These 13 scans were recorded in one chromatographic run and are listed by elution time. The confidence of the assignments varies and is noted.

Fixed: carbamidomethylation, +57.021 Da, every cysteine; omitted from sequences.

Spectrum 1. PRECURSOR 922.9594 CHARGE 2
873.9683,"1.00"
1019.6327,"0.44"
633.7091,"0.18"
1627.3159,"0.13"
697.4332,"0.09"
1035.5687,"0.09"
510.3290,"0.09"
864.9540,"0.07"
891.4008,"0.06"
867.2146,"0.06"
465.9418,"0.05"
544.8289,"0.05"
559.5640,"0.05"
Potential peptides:
1. VGMADANS[+79.9663]PPKPLSKPR, probability 0.60
Peak annotations:
873.9683,"1.00" "precursor-H3PO4 2+"
1019.6327,"0.44" "y9"
633.7091,"0.18" "none"
1627.3159,"0.13" "none"
697.4332,"0.09" "y6"
1035.5687,"0.09" "none"
510.3290,"0.09" "y9 2+"
864.9540,"0.07" "none"
891.4008,"0.06" "none"
867.2146,"0.06" "none"
465.9418,"0.05" "none"
544.8289,"0.05" "y10-H3PO4 2+"
559.5640,"0.05" "none"

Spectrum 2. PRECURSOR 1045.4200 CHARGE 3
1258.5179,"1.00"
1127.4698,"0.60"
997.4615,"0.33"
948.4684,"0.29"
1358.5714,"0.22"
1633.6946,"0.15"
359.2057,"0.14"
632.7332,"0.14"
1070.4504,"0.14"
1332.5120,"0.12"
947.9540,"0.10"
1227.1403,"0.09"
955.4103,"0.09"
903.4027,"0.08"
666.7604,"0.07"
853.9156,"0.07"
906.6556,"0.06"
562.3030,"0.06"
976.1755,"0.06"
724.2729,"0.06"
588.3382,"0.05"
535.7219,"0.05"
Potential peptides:
1. RTS[+79.9663]PSDGAMANYESTEVMGDGESAHDSPR, probability 0.20
2. RTSPSDGAMANYES[+79.9663]TEVMGDGESAHDSPR, probability 0.15
3. RTSPSDGAMANY[+79.9663]ESTEVMGDGESAHDSPR, probability 0.10
4. RTSPSDGAMANYEST[+79.9663]EVMGDGESAHDSPR, probability 0.10
Same sequence; the site is what is uncertain.
Peak annotations, assuming the first:
1258.5179,"1.00" "y12"
1127.4698,"0.60" "y11"
997.4615,"0.33" "none"
948.4684,"0.29" "none"
1358.5714,"0.22" "none"
1633.6946,"0.15" "none"
359.2057,"0.14" "y3"
632.7332,"0.14" "none"
1070.4504,"0.14" "y10"
1332.5120,"0.12" "none"
947.9540,"0.10" "none"
1227.1403,"0.09" "none"
955.4103,"0.09" "y9"
903.4027,"0.08" "none"
666.7604,"0.07" "none"
853.9156,"0.07" "none"
906.6556,"0.06" "none"
562.3030,"0.06" "none"
976.1755,"0.06" "none"
724.2729,"0.06" "b6"
588.3382,"0.05" "none"
535.7219,"0.05" "y10 2+"

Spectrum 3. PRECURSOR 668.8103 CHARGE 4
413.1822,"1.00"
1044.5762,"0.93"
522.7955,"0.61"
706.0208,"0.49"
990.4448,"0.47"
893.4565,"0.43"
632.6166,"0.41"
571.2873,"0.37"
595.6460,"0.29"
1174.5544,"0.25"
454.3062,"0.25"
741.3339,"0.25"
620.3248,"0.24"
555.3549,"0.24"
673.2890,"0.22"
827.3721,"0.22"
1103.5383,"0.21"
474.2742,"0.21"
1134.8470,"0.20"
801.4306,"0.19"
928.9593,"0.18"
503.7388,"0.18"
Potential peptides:
1. EYS[+79.9663]PPYAPSHQQYPPSHATPLPK, probability 0.30
2. EYSPPY[+79.9663]APSHQQYPPSHATPLPK, probability 0.20
3. EY[+79.9663]SPPYAPSHQQYPPSHATPLPK, probability 0.15
4. EYSPPYAPS[+79.9663]HQQYPPSHATPLPK, probability 0.10
Same sequence; the site is what is uncertain.
Peak annotations, assuming the first:
413.1822,"1.00" "none"
1044.5762,"0.93" "y10"
522.7955,"0.61" "y10 2+"
706.0208,"0.49" "y19 3+"
990.4448,"0.47" "none"
893.4565,"0.43" "none"
632.6166,"0.41" "none"
571.2873,"0.37" "none"
595.6460,"0.29" "y16 3+"
1174.5544,"0.25" "none"
454.3062,"0.25" "y4"
741.3339,"0.25" "internal PSHQQY"
620.3248,"0.24" "none"
555.3549,"0.24" "y5"
673.2890,"0.22" "none"
827.3721,"0.22" "none"
1103.5383,"0.21" "none"
474.2742,"0.21" "y9 2+"
1134.8470,"0.20" "none"
801.4306,"0.19" "none"
928.9593,"0.18" "none"
503.7388,"0.18" "none"

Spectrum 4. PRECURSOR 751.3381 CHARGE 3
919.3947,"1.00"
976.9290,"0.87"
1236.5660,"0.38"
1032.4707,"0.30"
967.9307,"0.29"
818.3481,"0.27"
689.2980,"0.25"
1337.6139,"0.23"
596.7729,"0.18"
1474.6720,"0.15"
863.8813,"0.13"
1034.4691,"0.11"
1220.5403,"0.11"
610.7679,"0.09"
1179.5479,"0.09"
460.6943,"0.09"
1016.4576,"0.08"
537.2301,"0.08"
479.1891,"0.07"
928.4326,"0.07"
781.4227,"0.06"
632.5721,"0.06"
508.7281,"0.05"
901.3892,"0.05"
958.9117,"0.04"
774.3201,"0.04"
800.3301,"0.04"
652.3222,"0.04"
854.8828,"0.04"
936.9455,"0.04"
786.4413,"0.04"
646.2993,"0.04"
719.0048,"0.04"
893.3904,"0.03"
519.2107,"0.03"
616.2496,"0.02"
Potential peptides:
1. IADPEHDHTGFLTEY[+79.9663]VATR, probability 0.99
Chemical formula: C96H143N26O35P
Theoretical neutral mass: 2250.9947 Da
From protein: Mitogen-activated protein kinase 3 (MAPK3, P27361)
Residues whose order the peaks leave open: I1-D3, P4-E5, H6-D7, Y15-R19
Peak annotations:
919.3947,"1.00" "y7"
976.9290,"0.87" "y16 2+"
1236.5660,"0.38" "y10"
1032.4707,"0.30" "y8"
967.9307,"0.29" "y16-H2O 2+"
818.3481,"0.27" "y6"
689.2980,"0.25" "y5"
1337.6139,"0.23" "y11"
596.7729,"0.18" "none"
1474.6720,"0.15" "y12"
863.8813,"0.13" "y14 2+"
1034.4691,"0.11" "none"
1220.5403,"0.11" "b11"
610.7679,"0.09" "b11 2+"
1179.5479,"0.09" "y9"
460.6943,"0.09" "none"
1016.4576,"0.08" "b9"
537.2301,"0.08" "b10 2+"
479.1891,"0.07" "internal DPEH"
928.4326,"0.07" "none"
781.4227,"0.06" "none"
632.5721,"0.06" "none"
508.7281,"0.05" "b9 2+"
901.3892,"0.05" "y7-H2O"
958.9117,"0.04" "none"
774.3201,"0.04" "none"
800.3301,"0.04" "y6-H2O"
652.3222,"0.04" "none"
854.8828,"0.04" "y14-H2O 2+"
936.9455,"0.04" "none"
786.4413,"0.04" "none"
646.2993,"0.04" "none"
719.0048,"0.04" "none"
893.3904,"0.03" "none"
519.2107,"0.03" "none"
616.2496,"0.02" "internal PEHDH"

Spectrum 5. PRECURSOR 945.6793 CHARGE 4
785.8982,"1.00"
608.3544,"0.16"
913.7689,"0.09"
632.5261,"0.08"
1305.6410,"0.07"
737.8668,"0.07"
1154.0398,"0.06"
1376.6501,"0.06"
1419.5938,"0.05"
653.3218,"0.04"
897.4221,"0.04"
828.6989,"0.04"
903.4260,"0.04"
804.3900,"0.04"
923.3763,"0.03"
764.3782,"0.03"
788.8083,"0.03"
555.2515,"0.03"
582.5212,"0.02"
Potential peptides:
1. AGQGTSAPPEAS[+79.9663]PTAAPESSTSFPPAPTSGMSHPPPAAR, probability 0.35
2. AGQGTS[+79.9663]APPEASPTAAPESSTSFPPAPTSGMSHPPPAAR, probability 0.10
Same sequence; the site is what is uncertain.
Peak annotations, assuming the first:
785.8982,"1.00" "y16 2+"
608.3544,"0.16" "y6"
913.7689,"0.09" "none"
632.5261,"0.08" "none"
1305.6410,"0.07" "y13"
737.8668,"0.07" "none"
1154.0398,"0.06" "none"
1376.6501,"0.06" "none"
1419.5938,"0.05" "none"
653.3218,"0.04" "y13 2+"
897.4221,"0.04" "none"
828.6989,"0.04" "none"
903.4260,"0.04" "none"
804.3900,"0.04" "none"
923.3763,"0.03" "none"
764.3782,"0.03" "none"
788.8083,"0.03" "none"
555.2515,"0.03" "b7-H2O"
582.5212,"0.02" "none"

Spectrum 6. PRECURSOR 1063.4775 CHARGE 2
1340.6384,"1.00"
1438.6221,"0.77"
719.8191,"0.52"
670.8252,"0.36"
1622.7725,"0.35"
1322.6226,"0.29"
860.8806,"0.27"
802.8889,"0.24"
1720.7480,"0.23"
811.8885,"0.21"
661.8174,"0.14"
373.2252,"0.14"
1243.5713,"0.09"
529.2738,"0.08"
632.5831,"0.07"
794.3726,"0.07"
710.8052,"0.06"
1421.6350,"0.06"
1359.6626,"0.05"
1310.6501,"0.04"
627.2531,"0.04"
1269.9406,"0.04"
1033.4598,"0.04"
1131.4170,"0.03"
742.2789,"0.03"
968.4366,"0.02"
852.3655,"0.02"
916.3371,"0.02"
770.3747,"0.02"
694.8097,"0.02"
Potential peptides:
1. EYIPGQPPLSQSSDSS[+79.9663]PTR, probability 0.75
2. EYIPGQPPLSQSSDS[+79.9663]SPTR, probability 0.15
Same sequence; the site is what is uncertain.
From protein: Bifunctional glutamate/proline--tRNA ligase (EPRS1, P07814)
Peak annotations, assuming the first:
1340.6384,"1.00" "y13-H3PO4"
1438.6221,"0.77" "y13"
719.8191,"0.52" "y13 2+"
670.8252,"0.36" "y13-H3PO4 2+"
1622.7725,"0.35" "y16-H3PO4"
1322.6226,"0.29" "none"
860.8806,"0.27" "y16 2+"
802.8889,"0.24" "none"
1720.7480,"0.23" "y16"
811.8885,"0.21" "y16-H3PO4 2+"
661.8174,"0.14" "none"
373.2252,"0.14" "y3"
1243.5713,"0.09" "y12-H3PO4"
529.2738,"0.08" "y5-H3PO4"
632.5831,"0.07" "none"
794.3726,"0.07" "none"
710.8052,"0.06" "y13-H2O 2+"
1421.6350,"0.06" "none"
1359.6626,"0.05" "none"
1310.6501,"0.04" "none"
627.2531,"0.04" "y5"
1269.9406,"0.04" "none"
1033.4598,"0.04" "y10-H3PO4"
1131.4170,"0.03" "y10"
742.2789,"0.03" "y6"
968.4366,"0.02" "none"
852.3655,"0.02" "y16-NH3 2+"
916.3371,"0.02" "y8"
770.3747,"0.02" "none"
694.8097,"0.02" "none"

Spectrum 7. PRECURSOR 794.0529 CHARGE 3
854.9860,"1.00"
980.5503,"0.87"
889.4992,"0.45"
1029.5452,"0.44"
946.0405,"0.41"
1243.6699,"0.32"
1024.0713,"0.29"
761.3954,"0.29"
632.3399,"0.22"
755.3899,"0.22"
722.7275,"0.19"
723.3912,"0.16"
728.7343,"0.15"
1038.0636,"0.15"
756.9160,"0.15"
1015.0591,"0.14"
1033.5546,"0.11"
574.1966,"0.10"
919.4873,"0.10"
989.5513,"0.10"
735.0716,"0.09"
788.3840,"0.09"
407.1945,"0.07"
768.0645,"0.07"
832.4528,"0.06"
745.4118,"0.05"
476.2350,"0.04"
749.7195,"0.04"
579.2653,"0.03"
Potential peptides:
1. HSS[+79.9663]IS[+79.9663]PVRLPLNSSLGAELSR, probability 0.80
2. HS[+79.9663]SIS[+79.9663]PVRLPLNSSLGAELSR, probability 0.15
Same sequence; the site is what is uncertain.
From protein: Cyclin-dependent kinase 12 (CDK12, Q9NYV4)
Peak annotations, assuming the first:
854.9860,"1.00" "y16 2+"
980.5503,"0.87" "none"
889.4992,"0.45" "y17-H3PO4 2+"
1029.5452,"0.44" "y19-H3PO4 2+"
946.0405,"0.41" "y18-H3PO4 2+"
1243.6699,"0.32" "y12"
1024.0713,"0.29" "none"
761.3954,"0.29" "precursor-H3PO4 3+"
632.3399,"0.22" "y6"
755.3899,"0.22" "none"
722.7275,"0.19" "none"
723.3912,"0.16" "none"
728.7343,"0.15" "none"
1038.0636,"0.15" "none"
756.9160,"0.15" "y14 2+"
1015.0591,"0.14" "none"
1033.5546,"0.11" "none"
574.1966,"0.10" "b5-H3PO4"
919.4873,"0.10" "y9"
989.5513,"0.10" "none"
735.0716,"0.09" "none"
788.3840,"0.09" "precursor-NH3 3+"
407.1945,"0.07" "none"
768.0645,"0.07" "none"
832.4528,"0.06" "y8"
745.4118,"0.05" "y7"
476.2350,"0.04" "none"
749.7195,"0.04" "none"
579.2653,"0.03" "none"

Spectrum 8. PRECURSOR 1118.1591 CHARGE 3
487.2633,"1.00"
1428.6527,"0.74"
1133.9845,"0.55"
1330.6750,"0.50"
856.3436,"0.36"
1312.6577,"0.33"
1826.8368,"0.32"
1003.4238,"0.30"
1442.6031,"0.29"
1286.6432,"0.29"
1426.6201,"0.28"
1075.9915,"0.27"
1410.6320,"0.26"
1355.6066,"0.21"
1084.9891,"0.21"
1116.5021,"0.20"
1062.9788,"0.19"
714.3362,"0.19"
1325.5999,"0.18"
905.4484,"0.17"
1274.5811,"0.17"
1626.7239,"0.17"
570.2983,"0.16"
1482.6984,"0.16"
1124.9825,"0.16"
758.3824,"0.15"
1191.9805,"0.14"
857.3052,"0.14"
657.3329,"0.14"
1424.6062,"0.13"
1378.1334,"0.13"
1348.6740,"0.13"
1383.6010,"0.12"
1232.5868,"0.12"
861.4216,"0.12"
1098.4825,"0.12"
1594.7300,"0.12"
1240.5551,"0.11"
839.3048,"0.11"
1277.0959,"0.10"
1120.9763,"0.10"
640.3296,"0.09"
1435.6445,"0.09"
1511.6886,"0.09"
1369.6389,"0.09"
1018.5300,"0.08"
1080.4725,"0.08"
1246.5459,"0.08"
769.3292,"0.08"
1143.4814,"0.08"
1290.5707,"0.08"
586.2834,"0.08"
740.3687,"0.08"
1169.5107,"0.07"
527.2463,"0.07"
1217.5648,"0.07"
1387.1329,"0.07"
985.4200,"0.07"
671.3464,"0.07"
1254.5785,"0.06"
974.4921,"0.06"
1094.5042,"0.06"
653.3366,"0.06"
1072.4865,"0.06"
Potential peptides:
1. TVAISDAAQLPHDYCTT[+79.9663]PGGTLFSTT[+79.9663]PGGTR, probability 0.65
2. TVAISDAAQLPHDY[+79.9663]CTTPGGTLFSTT[+79.9663]PGGTR, probability 0.10
3. TVAISDAAQLPHDYCT[+79.9663]TPGGTLFSTT[+79.9663]PGGTR, probability 0.05
Same sequence; the site is what is uncertain.
From protein: Eukaryotic translation initiation factor 4E-binding protein 2 (EIF4EBP2, Q13542)
Peak annotations, assuming the first:
487.2633,"1.00" "y5"
1428.6527,"0.74" "y14"
1133.9845,"0.55" "none"
1330.6750,"0.50" "y14-H3PO4"
856.3436,"0.36" "y8"
1312.6577,"0.33" "none"
1826.8368,"0.32" "b17-H3PO4"
1003.4238,"0.30" "y9"
1442.6031,"0.29" "none"
1286.6432,"0.29" "none"
1426.6201,"0.28" "none"
1075.9915,"0.27" "none"
1410.6320,"0.26" "y14-H2O"
1355.6066,"0.21" "none"
1084.9891,"0.21" "none"
1116.5021,"0.20" "y10"
1062.9788,"0.19" "none"
714.3362,"0.19" "none"
1325.5999,"0.18" "none"
905.4484,"0.17" "y9-H3PO4"
1274.5811,"0.17" "y12"
1626.7239,"0.17" "none"
570.2983,"0.16" "y6-H3PO4"
1482.6984,"0.16" "b14"
1124.9825,"0.16" "none"
758.3824,"0.15" "y8-H3PO4"
1191.9805,"0.14" "y21 2+"
857.3052,"0.14" "none"
657.3329,"0.14" "none"
1424.6062,"0.13" "b26-H2O 2+"
1378.1334,"0.13" "none"
1348.6740,"0.13" "none"
1383.6010,"0.12" "y25 2+"
1232.5868,"0.12" "none"
861.4216,"0.12" "none"
1098.4825,"0.12" "y10-H2O"
1594.7300,"0.12" "none"
1240.5551,"0.11" "b23-NH3 2+"
839.3048,"0.11" "none"
1277.0959,"0.10" "none"
1120.9763,"0.10" "none"
640.3296,"0.09" "b7-H2O"
1435.6445,"0.09" "y27-H3PO4 2+"
1511.6886,"0.09" "y15-H3PO4"
1369.6389,"0.09" "none"
1018.5300,"0.08" "y10-H3PO4"
1080.4725,"0.08" "none"
1246.5459,"0.08" "none"
769.3292,"0.08" "y7"
1143.4814,"0.08" "none"
1290.5707,"0.08" "none"
586.2834,"0.08" "none"
740.3687,"0.08" "none"
1169.5107,"0.07" "none"
527.2463,"0.07" "none"
1217.5648,"0.07" "y11"
1387.1329,"0.07" "none"
985.4200,"0.07" "y9-H2O"
671.3464,"0.07" "y7-H3PO4"
1254.5785,"0.06" "none"
974.4921,"0.06" "none"
1094.5042,"0.06" "none"
653.3366,"0.06" "none"
1072.4865,"0.06" "none"

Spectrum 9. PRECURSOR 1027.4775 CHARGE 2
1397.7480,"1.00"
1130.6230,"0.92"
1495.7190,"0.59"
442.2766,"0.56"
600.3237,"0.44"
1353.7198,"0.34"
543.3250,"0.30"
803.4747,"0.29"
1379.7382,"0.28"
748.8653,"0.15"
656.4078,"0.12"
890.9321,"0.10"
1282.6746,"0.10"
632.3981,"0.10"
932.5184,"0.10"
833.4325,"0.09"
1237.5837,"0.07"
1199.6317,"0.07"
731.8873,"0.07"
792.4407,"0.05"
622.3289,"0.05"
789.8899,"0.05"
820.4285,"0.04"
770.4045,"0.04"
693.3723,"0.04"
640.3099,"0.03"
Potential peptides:
1. DSAPSTPTS[+79.9663]PTEFLTPGLR, probability 0.95
Chemical formula: C86H137N22O34P
Theoretical neutral mass: 2052.9405 Da
From protein: Sacsin (SACS, Q9NZJ4)
Residues whose order the peaks leave open: D1-A3, P4-T6, P7-S9, P10-T11, P16-R19
Peak annotations:
1397.7480,"1.00" "y13-H3PO4"
1130.6230,"0.92" "y10"
1495.7190,"0.59" "y13"
442.2766,"0.56" "y4"
600.3237,"0.44" "y11-H3PO4 2+"
1353.7198,"0.34" "none"
543.3250,"0.30" "y5"
803.4747,"0.29" "y7"
1379.7382,"0.28" "none"
748.8653,"0.15" "none"
656.4078,"0.12" "y6"
890.9321,"0.10" "y16 2+"
1282.6746,"0.10" "none"
632.3981,"0.10" "none"
932.5184,"0.10" "y8"
833.4325,"0.09" "none"
1237.5837,"0.07" "none"
1199.6317,"0.07" "y11-H3PO4"
731.8873,"0.07" "none"
792.4407,"0.05" "none"
622.3289,"0.05" "none"
789.8899,"0.05" "none"
820.4285,"0.04" "none"
770.4045,"0.04" "none"
693.3723,"0.04" "none"
640.3099,"0.03" "y11-H2O 2+"

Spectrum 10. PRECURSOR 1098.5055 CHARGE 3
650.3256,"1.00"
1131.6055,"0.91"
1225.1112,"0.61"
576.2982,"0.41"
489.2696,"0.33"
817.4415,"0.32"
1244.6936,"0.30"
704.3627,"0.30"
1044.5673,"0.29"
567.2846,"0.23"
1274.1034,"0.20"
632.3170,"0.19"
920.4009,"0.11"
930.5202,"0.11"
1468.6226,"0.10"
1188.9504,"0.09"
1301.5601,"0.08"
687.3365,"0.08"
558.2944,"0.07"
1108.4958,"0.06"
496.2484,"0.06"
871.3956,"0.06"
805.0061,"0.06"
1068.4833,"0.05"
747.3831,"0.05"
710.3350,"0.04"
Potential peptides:
1. HSVTAAT[+79.9663]PPPS[+79.9663]PTSGESGDLLSNLLQSPSSAK, probability 0.50
2. HSVTAAT[+79.9663]PPPSPTSGES[+79.9663]GDLLSNLLQSPSSAK, probability 0.10
3. HSVTAAT[+79.9663]PPPSPTS[+79.9663]GESGDLLSNLLQSPSSAK, probability 0.10
Same sequence; the site is what is uncertain.
Peak annotations, assuming the first:
650.3256,"1.00" "b7-H3PO4"
1131.6055,"0.91" "y11"
1225.1112,"0.61" "none"
576.2982,"0.41" "y6"
489.2696,"0.33" "y5"
817.4415,"0.32" "y8"
1244.6936,"0.30" "y12"
704.3627,"0.30" "y7"
1044.5673,"0.29" "y10"
567.2846,"0.23" "b6"
1274.1034,"0.20" "none"
632.3170,"0.19" "none"
920.4009,"0.11" "none"
930.5202,"0.11" "y9"
1468.6226,"0.10" "none"
1188.9504,"0.09" "none"
1301.5601,"0.08" "none"
687.3365,"0.08" "y7-NH3"
558.2944,"0.07" "y6-H2O"
1108.4958,"0.06" "b11-H3PO4"
496.2484,"0.06" "b5"
871.3956,"0.06" "none"
805.0061,"0.06" "none"
1068.4833,"0.05" "none"
747.3831,"0.05" "b8-H3PO4"
710.3350,"0.04" "none"

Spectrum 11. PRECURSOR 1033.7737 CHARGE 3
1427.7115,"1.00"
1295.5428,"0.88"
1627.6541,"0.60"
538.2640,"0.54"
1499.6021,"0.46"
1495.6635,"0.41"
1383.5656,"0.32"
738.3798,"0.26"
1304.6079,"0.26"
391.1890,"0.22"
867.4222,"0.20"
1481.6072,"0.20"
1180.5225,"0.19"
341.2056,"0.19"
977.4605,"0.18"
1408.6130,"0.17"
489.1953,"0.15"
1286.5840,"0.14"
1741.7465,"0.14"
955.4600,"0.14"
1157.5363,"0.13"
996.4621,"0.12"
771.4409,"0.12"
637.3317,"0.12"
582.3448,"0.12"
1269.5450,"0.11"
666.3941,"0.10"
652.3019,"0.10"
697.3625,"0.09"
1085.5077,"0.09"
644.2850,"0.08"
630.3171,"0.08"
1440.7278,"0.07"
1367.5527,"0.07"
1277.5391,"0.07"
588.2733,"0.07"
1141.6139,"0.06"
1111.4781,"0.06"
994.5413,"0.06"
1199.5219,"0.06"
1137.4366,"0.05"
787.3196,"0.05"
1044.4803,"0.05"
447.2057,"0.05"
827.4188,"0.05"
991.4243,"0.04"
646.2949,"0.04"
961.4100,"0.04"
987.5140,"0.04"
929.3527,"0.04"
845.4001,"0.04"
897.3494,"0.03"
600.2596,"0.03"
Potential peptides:
1. YGLLANTEDPTEMASLDS[+79.9663]DEETVFESR, probability 0.99
Chemical formula: C127H196N31O55PS
Theoretical neutral mass: 3098.2951 Da
From protein: Protein FAM174C (FAM174C, Q9BVV8)
Residues whose order the peaks leave open: Y1-L3, L4-D9, P10-E12, M13-S18, E25-R27
Peak annotations:
1427.7115,"1.00" "none"
1295.5428,"0.88" "y11-H3PO4"
1627.6541,"0.60" "none"
538.2640,"0.54" "y4"
1499.6021,"0.46" "none"
1495.6635,"0.41" "y13-H3PO4"
1383.5656,"0.32" "y24 2+"
738.3798,"0.26" "y6"
1304.6079,"0.26" "b12"
391.1890,"0.22" "y3"
867.4222,"0.20" "y7"
1481.6072,"0.20" "none"
1180.5225,"0.19" "y10-H3PO4"
341.2056,"0.19" "none"
977.4605,"0.18" "b9"
1408.6130,"0.17" "y12-H3PO4"
489.1953,"0.15" "none"
1286.5840,"0.14" "b12-H2O"
1741.7465,"0.14" "none"
955.4600,"0.14" "none"
1157.5363,"0.13" "b11-H2O"
996.4621,"0.12" "y8"
771.4409,"0.12" "none"
637.3317,"0.12" "y5"
582.3448,"0.12" "none"
1269.5450,"0.11" "none"
666.3941,"0.10" "none"
652.3019,"0.10" "none"
697.3625,"0.09" "none"
1085.5077,"0.09" "none"
644.2850,"0.08" "none"
630.3171,"0.08" "none"
1440.7278,"0.07" "none"
1367.5527,"0.07" "none"
1277.5391,"0.07" "none"
588.2733,"0.07" "none"
1141.6139,"0.06" "none"
1111.4781,"0.06" "y9"
994.5413,"0.06" "none"
1199.5219,"0.06" "none"
1137.4366,"0.05" "none"
787.3196,"0.05" "none"
1044.4803,"0.05" "none"
447.2057,"0.05" "none"
827.4188,"0.05" "none"
991.4243,"0.04" "none"
646.2949,"0.04" "none"
961.4100,"0.04" "none"
987.5140,"0.04" "none"
929.3527,"0.04" "none"
845.4001,"0.04" "b8-NH3"
897.3494,"0.03" "none"
600.2596,"0.03" "none"

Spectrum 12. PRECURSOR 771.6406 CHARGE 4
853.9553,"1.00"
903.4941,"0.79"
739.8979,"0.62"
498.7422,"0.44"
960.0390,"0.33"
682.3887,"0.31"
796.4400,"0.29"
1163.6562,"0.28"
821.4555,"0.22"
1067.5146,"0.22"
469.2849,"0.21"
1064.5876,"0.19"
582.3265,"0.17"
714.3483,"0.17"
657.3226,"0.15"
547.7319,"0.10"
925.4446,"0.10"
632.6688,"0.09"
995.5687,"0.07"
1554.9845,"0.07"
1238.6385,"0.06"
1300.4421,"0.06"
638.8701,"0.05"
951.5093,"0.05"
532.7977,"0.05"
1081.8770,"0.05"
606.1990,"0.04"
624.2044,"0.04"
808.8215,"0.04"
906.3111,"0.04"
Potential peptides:
1. T[+79.9663]PESFLGPNAALVDLDSLVSRPGPTPPGAK, probability 0.85
2. TPES[+79.9663]FLGPNAALVDLDSLVSRPGPTPPGAK, probability 0.10
Same sequence; the site is what is uncertain.
Chemical formula: C134H216N35O46P
Theoretical neutral mass: 3082.5376 Da
From protein: Epsin-1 (EPN1, Q9Y6I3)
Residues whose order the peaks leave open: T1-A10, S20-R21, P22-T25, P26-K30
Peak annotations, assuming the first:
853.9553,"1.00" "y17 2+"
903.4941,"0.79" "y18 2+"
739.8979,"0.62" "y15 2+"
498.7422,"0.44" "none"
960.0390,"0.33" "y19 2+"
682.3887,"0.31" "y14 2+"
796.4400,"0.29" "y16 2+"
1163.6562,"0.28" "y12"
821.4555,"0.22" "y9"
1067.5146,"0.22" "b11-H3PO4"
469.2849,"0.21" "y5"
1064.5876,"0.19" "y11"
582.3265,"0.17" "y12 2+"
714.3483,"0.17" "b7-H3PO4"
657.3226,"0.15" "b6-H3PO4"
547.7319,"0.10" "none"
925.4446,"0.10" "b9-H3PO4"
632.6688,"0.09" "none"
995.5687,"0.07" "y20 2+"
1554.9845,"0.07" "none"
1238.6385,"0.06" "none"
1300.4421,"0.06" "none"
638.8701,"0.05" "y13 2+"
951.5093,"0.05" "y19-NH3 2+"
532.7977,"0.05" "y11 2+"
1081.8770,"0.05" "none"
606.1990,"0.04" "none"
624.2044,"0.04" "b5-H2O"
808.8215,"0.04" "none"
906.3111,"0.04" "none"

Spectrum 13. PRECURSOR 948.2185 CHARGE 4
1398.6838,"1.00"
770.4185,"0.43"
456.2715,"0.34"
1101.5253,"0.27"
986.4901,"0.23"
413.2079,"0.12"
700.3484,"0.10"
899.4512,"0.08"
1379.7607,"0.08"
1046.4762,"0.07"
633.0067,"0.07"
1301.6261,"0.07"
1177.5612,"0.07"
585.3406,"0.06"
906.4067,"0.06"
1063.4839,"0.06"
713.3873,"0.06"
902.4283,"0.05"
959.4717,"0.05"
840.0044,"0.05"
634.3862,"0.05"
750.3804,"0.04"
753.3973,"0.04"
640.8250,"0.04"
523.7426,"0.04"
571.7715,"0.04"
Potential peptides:
1. RPSS[+79.9663]VGELASLGQELQAITTATTPSLDSEGQEPALR, probability 0.40
2. RPS[+79.9663]SVGELASLGQELQAITTATTPSLDSEGQEPALR, probability 0.40
Same sequence; the site is what is uncertain.
From protein: WD repeat-containing protein 62 (WDR62, O43379)
Peak annotations, assuming the first:
1398.6838,"1.00" "y13"
770.4185,"0.43" "y7"
456.2715,"0.34" "none"
1101.5253,"0.27" "y10"
986.4901,"0.23" "y9"
413.2079,"0.12" "none"
700.3484,"0.10" "none"
899.4512,"0.08" "y8"
1379.7607,"0.08" "none"
1046.4762,"0.07" "b10-H2O"
633.0067,"0.07" "none"
1301.6261,"0.07" "y12"
1177.5612,"0.07" "b11"
585.3406,"0.06" "y5"
906.4067,"0.06" "b8"
1063.4839,"0.06" "none"
713.3873,"0.06" "y6"
902.4283,"0.05" "b17 2+"
959.4717,"0.05" "none"
840.0044,"0.05" "none"
634.3862,"0.05" "none"
750.3804,"0.04" "y14 2+"
753.3973,"0.04" "y7-NH3"
640.8250,"0.04" "none"
523.7426,"0.04" "b10-H2O 2+"
571.7715,"0.04" "none"

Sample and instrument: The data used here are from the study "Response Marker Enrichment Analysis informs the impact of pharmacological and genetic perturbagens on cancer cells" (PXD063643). Source organism: Homo sapiens. The sample: strain: MV4-11; material: acute myeloid leukaemia cell line cells; health: acute myeloid leukaemia; treatment: cytarabine; dose: 2 µM; time: 2 h; extract: phosphopeptide enrichment (TiO2). Peptides were produced with trypsin as the protease. The instrument was Q Exactive.